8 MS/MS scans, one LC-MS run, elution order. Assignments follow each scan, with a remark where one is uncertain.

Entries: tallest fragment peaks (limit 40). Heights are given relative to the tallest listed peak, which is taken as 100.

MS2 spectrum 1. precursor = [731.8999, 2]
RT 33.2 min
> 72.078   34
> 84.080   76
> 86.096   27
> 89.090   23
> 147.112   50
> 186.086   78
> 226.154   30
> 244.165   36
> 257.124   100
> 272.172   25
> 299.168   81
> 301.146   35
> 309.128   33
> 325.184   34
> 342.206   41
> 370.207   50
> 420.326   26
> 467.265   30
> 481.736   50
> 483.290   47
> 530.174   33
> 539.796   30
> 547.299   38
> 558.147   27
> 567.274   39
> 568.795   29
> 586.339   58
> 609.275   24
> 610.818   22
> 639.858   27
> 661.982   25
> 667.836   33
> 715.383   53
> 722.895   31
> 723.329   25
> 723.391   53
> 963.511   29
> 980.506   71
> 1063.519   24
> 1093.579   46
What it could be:
#1 ANALIQHEWRPK (99%)
Modifications: none | Monoisotopic mass: 1461.7841 Da | Explained intensity: 59% | Order not fixed by the main ion series: A1-N2, Q6-H7
Matched peaks:
- y1, 147.112
- y2, 244.165
- y4, 586.339
- y5, 715.383
- y7, 980.506
- y8, 1093.579
- y8 2+, 547.299
- b2, 186.086
- b3, 257.124
- b4, 370.207
- b5, 483.290
- b9, 1063.519
- y2-H2O, 226.154
- precursor-H2O 2+, 722.895
- precursor-NH3 2+, 723.391
- internal-NAL, 299.168
- imm(K-NH3), 84.080
- imm(L/I), 86.096

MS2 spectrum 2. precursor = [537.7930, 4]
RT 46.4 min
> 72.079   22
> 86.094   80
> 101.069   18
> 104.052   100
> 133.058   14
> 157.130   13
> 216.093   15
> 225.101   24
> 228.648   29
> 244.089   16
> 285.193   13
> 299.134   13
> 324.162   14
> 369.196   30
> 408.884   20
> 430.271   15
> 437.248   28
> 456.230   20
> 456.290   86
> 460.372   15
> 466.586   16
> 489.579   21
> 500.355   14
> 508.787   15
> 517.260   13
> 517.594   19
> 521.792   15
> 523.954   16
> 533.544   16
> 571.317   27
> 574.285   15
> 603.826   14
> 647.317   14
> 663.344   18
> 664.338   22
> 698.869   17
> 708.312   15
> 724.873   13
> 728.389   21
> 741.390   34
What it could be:
#1 SHVIVMGATNRPNSIDPALR (90%)
Modifications: none | Monoisotopic mass: 2147.1270 Da | Explained intensity: 46% | Order not fixed by the main ion series: S1-V3, V5-M6, G7-I15, P17-R20
Matched peaks:
- y4, 456.290
- y4 2+, 228.648
- y5, 571.317
- y14 2+, 741.390
- b3, 324.162
- b4, 437.248
- internal-PNS, 299.134
- imm(V), 72.079
- imm(L/I), 86.094
- imm(M), 104.052

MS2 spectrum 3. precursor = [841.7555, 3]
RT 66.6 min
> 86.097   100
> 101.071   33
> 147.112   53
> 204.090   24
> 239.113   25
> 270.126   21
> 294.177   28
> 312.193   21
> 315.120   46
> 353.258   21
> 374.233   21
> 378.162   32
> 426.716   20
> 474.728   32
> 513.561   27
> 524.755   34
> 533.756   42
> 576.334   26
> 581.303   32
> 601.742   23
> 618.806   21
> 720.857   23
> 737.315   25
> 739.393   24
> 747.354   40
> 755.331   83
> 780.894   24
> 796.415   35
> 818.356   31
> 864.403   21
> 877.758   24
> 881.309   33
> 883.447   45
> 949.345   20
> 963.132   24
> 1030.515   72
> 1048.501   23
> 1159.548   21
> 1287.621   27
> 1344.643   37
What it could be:
#1 THTQDATPLTLGQEFSGYTTQVK (99%)
Modifications: none | Monoisotopic mass: 2522.2289 Da | Explained intensity: 71% | Order not fixed by the main ion series: T1-H2, T3-T7, P8-T10, Q21-V22
Matched peaks:
- y1, 147.112
- y3, 374.233
- y5, 576.334
- y6, 739.393
- y7, 796.415
- y8, 883.447
- y9, 1030.515
- y10, 1159.548
- y11, 1287.621
- y12, 1344.643
- b2, 239.113
- b7, 755.331
- b7 2+, 378.162
- b10 2+, 533.756
- b12 2+, 618.806
- b14 2+, 747.354
- b16 2+, 864.403
- y13-NH3 2+, 720.857
- b7-H2O, 737.315
- b9-NH3 2+, 474.728
- b10-H2O, 1048.501
- b10-H2O 2+, 524.755
- b11-H2O 2+, 581.303
- imm(L/I), 86.097
- imm(Q), 101.071

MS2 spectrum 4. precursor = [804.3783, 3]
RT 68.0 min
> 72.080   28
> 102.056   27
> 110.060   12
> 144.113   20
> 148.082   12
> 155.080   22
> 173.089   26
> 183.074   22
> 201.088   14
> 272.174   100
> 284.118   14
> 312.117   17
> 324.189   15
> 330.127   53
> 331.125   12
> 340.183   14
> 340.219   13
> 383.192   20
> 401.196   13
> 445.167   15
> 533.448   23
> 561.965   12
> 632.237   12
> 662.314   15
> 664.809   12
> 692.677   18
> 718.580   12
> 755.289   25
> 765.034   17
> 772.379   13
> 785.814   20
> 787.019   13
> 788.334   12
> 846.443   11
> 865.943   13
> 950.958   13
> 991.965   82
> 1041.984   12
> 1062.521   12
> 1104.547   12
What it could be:
#1 EAEVPIEWEEHYVGDQIDPR (90%)
Modifications: none | Monoisotopic mass: 2410.1077 Da | Explained intensity: 44% | Order not fixed by the main ion series: E1-A2, P5-E9, E10-H11, Y12-D18, P19-R20
Matched peaks:
- y2, 272.174
- y9, 1062.521
- y11 2+, 664.809
- y16 2+, 991.965
- b2, 201.088
- b3, 330.127
- b2-H2O, 183.074
- b3-H2O, 312.117
- a1, 102.056
- imm(V), 72.080

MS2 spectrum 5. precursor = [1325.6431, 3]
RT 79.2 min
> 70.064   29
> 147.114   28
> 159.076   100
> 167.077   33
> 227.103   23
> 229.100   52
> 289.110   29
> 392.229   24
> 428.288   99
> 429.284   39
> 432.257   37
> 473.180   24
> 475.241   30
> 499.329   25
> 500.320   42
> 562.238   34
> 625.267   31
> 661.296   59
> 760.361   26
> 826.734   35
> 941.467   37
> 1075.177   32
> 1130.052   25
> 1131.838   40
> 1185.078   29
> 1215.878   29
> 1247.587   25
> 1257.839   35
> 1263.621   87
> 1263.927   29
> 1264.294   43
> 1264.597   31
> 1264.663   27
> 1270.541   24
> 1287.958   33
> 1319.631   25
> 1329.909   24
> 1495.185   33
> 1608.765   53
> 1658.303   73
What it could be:
#1 DAPMFVVGVNEHEYKPELNVVSNASC[+57.0215]TTNC[+57.0215]LAPLAK (60%)
Matched peaks:
- y1, 147.114
- y4, 428.288
- y5, 499.329
- y21 2+, 1130.052
- y34 3+, 1263.621
- b5, 562.238
- b6, 661.296
- b7, 760.361
- y22-H2O 2+, 1185.078
- a2, 159.076
- precursor-H2O 3+, 1319.631
- internal-PMFV, 475.241
- imm(P), 70.064

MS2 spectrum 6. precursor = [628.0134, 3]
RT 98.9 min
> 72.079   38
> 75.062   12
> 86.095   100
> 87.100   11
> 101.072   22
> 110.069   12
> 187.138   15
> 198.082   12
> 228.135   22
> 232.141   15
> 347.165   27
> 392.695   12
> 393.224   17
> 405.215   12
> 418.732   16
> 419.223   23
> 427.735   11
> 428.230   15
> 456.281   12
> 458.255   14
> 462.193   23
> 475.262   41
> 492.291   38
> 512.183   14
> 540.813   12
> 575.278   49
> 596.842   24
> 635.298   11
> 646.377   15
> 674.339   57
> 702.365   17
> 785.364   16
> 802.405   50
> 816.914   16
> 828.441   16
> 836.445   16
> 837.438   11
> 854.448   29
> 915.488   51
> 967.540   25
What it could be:
#1 AHIAVFNTLLQVLDDGR (99%)
Modifications: none | Monoisotopic mass: 1881.0108 Da | Explained intensity: 80% | Order not fixed by the main ion series: A1-A4, F6-T8, G16-R17
Matched peaks:
- y2, 232.141
- y3, 347.165
- y4, 462.193
- y5, 575.278
- y6, 674.339
- y7, 802.405
- y8, 915.488
- y8 2+, 458.255
- b4, 393.224
- b5, 492.291
- b8, 854.448
- b8 2+, 427.735
- b9, 967.540
- b10 2+, 540.813
- y7-NH3, 785.364
- y7-H2O 2+, 392.695
- b8-H2O, 836.445
- b8-NH3, 837.438
- b8-H2O 2+, 418.732
- b8-NH3 2+, 419.223
- b9-H2O 2+, 475.262
- internal-QV, 228.135
- internal-TLLQ, 456.281
- imm(V), 72.079
- imm(L/I), 86.095
- imm(Q), 101.072
- imm(H), 110.069

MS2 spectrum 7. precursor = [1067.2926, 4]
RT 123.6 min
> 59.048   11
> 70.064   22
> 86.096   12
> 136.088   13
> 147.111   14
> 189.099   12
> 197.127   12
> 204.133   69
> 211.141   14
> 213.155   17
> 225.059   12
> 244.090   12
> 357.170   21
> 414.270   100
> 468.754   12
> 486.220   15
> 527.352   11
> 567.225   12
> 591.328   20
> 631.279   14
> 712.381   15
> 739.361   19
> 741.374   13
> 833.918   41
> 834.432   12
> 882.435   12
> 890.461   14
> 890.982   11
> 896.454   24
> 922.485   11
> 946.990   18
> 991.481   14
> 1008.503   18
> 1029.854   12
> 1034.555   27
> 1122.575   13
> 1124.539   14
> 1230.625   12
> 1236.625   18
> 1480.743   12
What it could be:
#1 AAIRDPDPVVFLENELLYGESFPVSAEALDSSFC[+57.0215]LPIGK (90%)
Modifications: carbamidomethylation on C34 | Monoisotopic mass: 4265.1242 Da | Explained intensity: 66% | Order not fixed by the main ion series: A1-D7, P8-V10, L12-E13, N14-E15, Y18-A28, L29-D30, F33-C34, P36-I37
Matched peaks:
- y1, 147.111
- y2, 204.133
- y4, 414.270
- y5, 527.352
- y7, 834.432
- y9, 1008.503
- y11, 1236.625
- b7, 739.361
- b10, 1034.555
- b11 2+, 591.328
- b13 2+, 712.381
- b15 2+, 833.918
- b16 2+, 890.461
- b17 2+, 946.990
- y9-NH3, 991.481
- internal-PV, 197.127
- internal-LP, 211.141
- internal-EN, 244.090
- internal-LENE, 486.220
- imm(P), 70.064
- imm(L/I), 86.096

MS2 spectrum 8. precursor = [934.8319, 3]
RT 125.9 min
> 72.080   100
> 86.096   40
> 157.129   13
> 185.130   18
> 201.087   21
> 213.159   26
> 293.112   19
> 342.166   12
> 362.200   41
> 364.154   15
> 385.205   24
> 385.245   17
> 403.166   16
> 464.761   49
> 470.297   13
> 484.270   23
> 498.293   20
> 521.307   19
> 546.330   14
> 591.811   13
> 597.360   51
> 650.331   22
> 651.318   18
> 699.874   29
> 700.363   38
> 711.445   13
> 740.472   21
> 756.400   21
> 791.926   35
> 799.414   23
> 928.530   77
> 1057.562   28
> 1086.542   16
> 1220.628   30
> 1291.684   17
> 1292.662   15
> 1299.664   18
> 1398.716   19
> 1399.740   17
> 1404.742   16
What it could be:
#1 AIAELVSDWTNVVLAYEPVWAIGTGK (99%)
Modifications: none | Monoisotopic mass: 2801.4640 Da | Explained intensity: 66% | Order not fixed by the main ion series: A1-I2, A3-E4, S7-D8, W9-T10, N11-V12, P18-W20, A21-I22, G23-K26
Matched peaks:
- y4, 362.200
- y6, 546.330
- y9, 928.530
- y9 2+, 464.761
- y10, 1057.562
- y11, 1220.628
- y12, 1291.684
- y13, 1404.742
- b2, 185.130
- b4, 385.205
- b5, 498.293
- b6, 597.360
- b8, 799.414
- b10, 1086.542
- b12, 1299.664
- b13, 1398.716
- a5, 470.297
- internal-AE, 201.087
- internal-LV, 213.159
- internal-YE, 293.112
- imm(V), 72.080
- imm(L/I), 86.096

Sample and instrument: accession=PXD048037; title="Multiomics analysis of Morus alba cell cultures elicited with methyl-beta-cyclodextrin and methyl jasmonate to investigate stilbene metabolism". The sample under study is from Morus alba. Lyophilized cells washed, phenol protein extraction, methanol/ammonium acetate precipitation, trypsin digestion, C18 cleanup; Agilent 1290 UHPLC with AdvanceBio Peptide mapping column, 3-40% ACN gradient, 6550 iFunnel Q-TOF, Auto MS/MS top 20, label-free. Sample details: material: suspension culture cells; extract: total protein, phenol extraction, tryptic digest. Proteolytic enzyme: trypsin. Acquisition: CID on 6550 iFunnel Q-TOF LC/MS.